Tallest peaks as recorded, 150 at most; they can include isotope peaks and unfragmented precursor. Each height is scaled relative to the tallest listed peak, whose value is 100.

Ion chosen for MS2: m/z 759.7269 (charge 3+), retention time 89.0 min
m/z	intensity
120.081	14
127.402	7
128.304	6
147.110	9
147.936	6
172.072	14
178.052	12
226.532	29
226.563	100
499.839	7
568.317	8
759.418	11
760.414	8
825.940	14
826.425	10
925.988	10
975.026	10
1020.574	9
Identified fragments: 825.940 = y15++, 172.072 = b2, 120.081 = imm F, 925.988 = y17++, 147.110 = y1, 1020.574 = y9
Putative peptide: NGTGPSIGFFAHADQIAFVVTK - tentative

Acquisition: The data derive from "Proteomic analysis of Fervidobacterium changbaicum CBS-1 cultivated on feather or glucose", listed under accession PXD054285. Sample origin: Fervidobacterium changbaicum. Recorded for this sample: strain: CBS-1; genome: CP026721. Digest: trypsin. The mass spectrometer used for acquisition was Orbitrap Exploris 480.